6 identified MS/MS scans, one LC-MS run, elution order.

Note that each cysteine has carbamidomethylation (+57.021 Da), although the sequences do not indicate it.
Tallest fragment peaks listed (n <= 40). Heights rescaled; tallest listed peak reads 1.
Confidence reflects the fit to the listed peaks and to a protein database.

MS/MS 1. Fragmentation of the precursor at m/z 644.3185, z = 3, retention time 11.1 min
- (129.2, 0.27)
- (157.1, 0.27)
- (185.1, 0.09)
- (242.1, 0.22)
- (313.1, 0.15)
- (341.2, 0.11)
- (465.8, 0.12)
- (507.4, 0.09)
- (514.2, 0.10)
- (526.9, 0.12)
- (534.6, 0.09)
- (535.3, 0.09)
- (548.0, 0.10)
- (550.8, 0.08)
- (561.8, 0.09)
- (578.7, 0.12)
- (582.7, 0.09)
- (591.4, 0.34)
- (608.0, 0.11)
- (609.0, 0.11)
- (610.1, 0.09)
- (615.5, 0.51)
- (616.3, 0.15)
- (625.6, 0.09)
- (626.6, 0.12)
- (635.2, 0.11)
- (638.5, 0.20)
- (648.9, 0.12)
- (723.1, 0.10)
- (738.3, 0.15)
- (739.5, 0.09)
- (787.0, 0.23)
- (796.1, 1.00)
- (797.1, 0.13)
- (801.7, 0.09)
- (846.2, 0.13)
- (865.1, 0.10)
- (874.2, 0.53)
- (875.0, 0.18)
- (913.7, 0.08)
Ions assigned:
y11²⁺: 591.4
y12²⁺ +D: 648.9
y14²⁺ +FF: 796.1
y16²⁺ +GV: 874.2
y17³⁺ +P: 615.5
b2 +SP: 185.1
b3 +G: 242.1
b4 +V: 341.2
b6 +FF: 635.2
y14-H2O²⁺: 787.0
a2: 157.1
a4: 313.1
prec-H2O³⁺: 638.5
Plausible peptides:
* SPGVFFDHDKGKTHSSGK - 0.90
Protein: DNA-directed RNA polymerase subunit beta (rpoB, A9W8N8)
Location: 158-175
Taxon: Methylorubrum extorquens

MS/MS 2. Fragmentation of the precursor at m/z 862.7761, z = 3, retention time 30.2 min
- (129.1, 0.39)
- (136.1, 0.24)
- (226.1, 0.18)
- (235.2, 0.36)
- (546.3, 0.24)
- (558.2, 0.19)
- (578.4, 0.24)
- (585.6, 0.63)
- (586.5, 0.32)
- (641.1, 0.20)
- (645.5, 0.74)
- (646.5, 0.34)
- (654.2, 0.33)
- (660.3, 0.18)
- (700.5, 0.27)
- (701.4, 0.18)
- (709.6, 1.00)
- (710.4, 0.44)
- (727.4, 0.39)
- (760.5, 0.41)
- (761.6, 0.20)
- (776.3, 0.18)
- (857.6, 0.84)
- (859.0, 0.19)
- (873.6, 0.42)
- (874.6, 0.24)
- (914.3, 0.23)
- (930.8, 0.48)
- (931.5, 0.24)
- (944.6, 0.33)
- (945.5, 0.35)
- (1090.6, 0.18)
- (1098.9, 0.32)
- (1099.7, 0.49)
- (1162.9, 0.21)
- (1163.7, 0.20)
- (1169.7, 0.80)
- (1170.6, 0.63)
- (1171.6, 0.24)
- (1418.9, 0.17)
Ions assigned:
y5: 546.3
y7 +DV: 760.5
y8 +L: 873.6
y9 +A: 944.6
y11 +PQ: 1169.7
y11²⁺: 585.6
y17²⁺: 930.8
y21²⁺: 1098.9
y22²⁺ +K: 1162.9
b7: 727.4
b10 +PHE: 1090.6
b13²⁺ +AQQ: 709.6
b16²⁺ +PQA: 857.6
b17²⁺ +L: 914.3
a2: 235.2
b12²⁺ or y6: 645.5
b13-H2O²⁺ or b20³⁺: 700.5
Y immonium: 136.1
y7+i: 761.6
y8+i: 874.6
y11+i: 1170.6
Plausible peptides:
* VYKGAAHPHEAQQPQALDVGSLNR - 0.90
Protein: Large ribosomal subunit protein uL13 (rplM, A9W605)
Location: 125-148
Taxon: Methylorubrum extorquens

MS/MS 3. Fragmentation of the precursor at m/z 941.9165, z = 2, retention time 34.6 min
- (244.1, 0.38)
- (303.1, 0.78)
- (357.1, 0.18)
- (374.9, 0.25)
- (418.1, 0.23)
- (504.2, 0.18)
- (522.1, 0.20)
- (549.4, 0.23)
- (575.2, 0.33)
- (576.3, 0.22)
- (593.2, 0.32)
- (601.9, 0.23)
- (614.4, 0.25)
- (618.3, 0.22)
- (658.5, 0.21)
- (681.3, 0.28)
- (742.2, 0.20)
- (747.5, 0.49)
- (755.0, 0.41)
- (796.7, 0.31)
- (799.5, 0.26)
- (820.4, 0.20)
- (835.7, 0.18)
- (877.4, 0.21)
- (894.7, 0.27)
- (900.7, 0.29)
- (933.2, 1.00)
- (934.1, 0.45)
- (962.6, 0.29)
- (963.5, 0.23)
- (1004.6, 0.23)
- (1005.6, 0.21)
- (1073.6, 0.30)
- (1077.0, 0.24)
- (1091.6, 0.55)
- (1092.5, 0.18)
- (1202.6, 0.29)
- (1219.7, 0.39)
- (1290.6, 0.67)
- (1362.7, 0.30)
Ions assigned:
y2 +KR: 303.1
y3 +D: 418.1
y5 +AE: 618.3
y6 +E: 747.5
y9 +AGE: 1004.6
y10 +S: 1091.6
y11 +Q: 1219.7
y12 +A: 1290.6
y13²⁺ +A: 681.3
y14²⁺ +F: 755.0
y15²⁺ +M: 820.4
y16²⁺ +N: 877.4
b2 +EN: 244.1
b3 +M: 374.9
b4 +F: 522.1
b5 +A: 593.2
y10-H2O: 1073.6
y11-NH3: 1202.6
b3-H2O: 357.1
b4-H2O: 504.2
b5-H2O: 575.2
prec-H2O²⁺: 933.2
y10+i: 1092.5
Plausible peptides:
* ENMFAAQSAGEEAEDKR - 0.99
Protein: Threonine--tRNA ligase (thrS, A0A2N9AS65)
Location: 314-330
Taxon: Methylorubrum extorquens

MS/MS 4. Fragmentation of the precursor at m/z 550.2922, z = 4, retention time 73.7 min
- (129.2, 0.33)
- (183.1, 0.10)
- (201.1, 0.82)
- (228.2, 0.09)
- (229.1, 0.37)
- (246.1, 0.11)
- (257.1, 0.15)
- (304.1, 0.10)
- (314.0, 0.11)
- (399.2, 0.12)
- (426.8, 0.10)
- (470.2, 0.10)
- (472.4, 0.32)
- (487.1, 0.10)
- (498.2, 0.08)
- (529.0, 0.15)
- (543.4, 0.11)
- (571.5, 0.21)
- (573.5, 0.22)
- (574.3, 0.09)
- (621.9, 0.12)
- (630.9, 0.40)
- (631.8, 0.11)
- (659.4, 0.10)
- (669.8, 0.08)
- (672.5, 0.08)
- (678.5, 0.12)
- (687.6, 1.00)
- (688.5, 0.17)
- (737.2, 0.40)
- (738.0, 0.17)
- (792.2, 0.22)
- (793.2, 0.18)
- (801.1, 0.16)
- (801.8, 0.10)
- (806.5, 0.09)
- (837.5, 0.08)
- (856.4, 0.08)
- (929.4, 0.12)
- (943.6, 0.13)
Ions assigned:
y2 +VK: 246.1
y6: 659.4
y7 +F: 806.5
y8 +H: 943.6
y8²⁺: 472.4
y10²⁺ +SD: 573.5
y11²⁺ +D: 630.9
y12²⁺ +L: 687.6
y13²⁺ +V: 737.2
y14²⁺ +Q: 801.1
y17²⁺ +GAQ: 929.4
b2 +DL: 229.1
b4 +LG: 399.2
b5 +A: 470.2
y1-H2O: 129.2
y2-H2O: 228.2
a2: 201.1
Plausible peptides:
* DLLGAQQVLDSDHFGLDKVK - 0.99

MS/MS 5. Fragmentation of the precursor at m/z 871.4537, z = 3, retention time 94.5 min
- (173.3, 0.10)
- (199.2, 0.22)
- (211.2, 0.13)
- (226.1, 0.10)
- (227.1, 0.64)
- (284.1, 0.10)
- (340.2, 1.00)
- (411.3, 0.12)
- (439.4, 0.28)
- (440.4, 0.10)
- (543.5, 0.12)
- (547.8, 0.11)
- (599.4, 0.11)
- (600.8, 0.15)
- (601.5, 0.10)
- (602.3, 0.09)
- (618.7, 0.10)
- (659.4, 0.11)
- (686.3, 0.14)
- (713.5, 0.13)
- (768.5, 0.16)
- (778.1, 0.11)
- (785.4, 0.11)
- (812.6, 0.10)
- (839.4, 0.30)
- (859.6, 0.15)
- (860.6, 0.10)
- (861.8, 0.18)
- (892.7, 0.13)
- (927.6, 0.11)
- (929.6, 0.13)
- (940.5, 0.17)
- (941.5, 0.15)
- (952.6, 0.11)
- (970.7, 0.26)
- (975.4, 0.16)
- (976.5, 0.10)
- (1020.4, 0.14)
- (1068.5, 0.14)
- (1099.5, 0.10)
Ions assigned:
y6: 768.5
y7 +A: 839.4
y8 +T: 940.5
b2 +IL: 227.1
b3 +L: 340.2
b4 +V: 439.4
b7 +PLY: 812.6
a2: 199.2
b4+i: 440.4
Plausible peptides:
* ILLVPLYPQYAAATSATACDQAFK - 0.90
Protein: Ferrochelatase (hemH, A0AAX3WL88)
Location: 153-176
Taxon: Methylorubrum extorquens

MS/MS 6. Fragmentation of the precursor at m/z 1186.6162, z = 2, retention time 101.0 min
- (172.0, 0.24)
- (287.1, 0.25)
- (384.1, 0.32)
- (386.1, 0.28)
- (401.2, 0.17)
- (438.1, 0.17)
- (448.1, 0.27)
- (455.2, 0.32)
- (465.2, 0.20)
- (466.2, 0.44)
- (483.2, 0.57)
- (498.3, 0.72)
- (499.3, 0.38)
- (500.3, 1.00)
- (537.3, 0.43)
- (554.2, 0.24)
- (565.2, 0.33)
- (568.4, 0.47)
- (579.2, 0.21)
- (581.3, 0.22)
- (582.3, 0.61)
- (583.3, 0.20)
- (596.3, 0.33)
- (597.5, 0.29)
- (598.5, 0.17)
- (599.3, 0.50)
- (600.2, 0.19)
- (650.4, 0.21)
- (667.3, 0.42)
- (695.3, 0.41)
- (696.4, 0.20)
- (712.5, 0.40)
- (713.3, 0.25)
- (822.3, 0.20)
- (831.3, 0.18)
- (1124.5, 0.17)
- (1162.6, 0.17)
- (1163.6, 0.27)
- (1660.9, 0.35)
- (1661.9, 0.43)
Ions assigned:
y4: 498.3
y5 +V: 597.5
y6 +D: 712.5
y9 +WYT: 1162.6
y15: 1660.9
y15²⁺: 831.3
b2 +NG: 172.0
b3 +D: 287.1
b4 +N: 401.2
b5 +V: 500.3
b6 +V: 599.3
b4-NH3: 384.1
b5-NH3: 483.2
b6-H2O: 581.3
b6-NH3: 582.3
b7-NH3: 695.3
b6-NH3+i: 583.3
b6+i: 600.2
b7-NH3+i: 696.4
y15+i: 1661.9
Plausible peptides:
* NGDNVVLPGTAATWYTDVPLLR - 0.90
Protein: Sulfate adenylyltransferase subunit 1 (cysN, A9W4X1)
Location: 205-226
Taxon: Methylorubrum extorquens

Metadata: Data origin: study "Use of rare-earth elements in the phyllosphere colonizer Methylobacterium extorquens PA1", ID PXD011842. The sample was sourced from Methylorubrum extorquens PA1. Peptides were produced with trypsin as the protease. Mass spectrometer: Orbitrap Fusion. Fragmentation method: HCD. The fragment scans are low resolution (about ±0.5 m/z).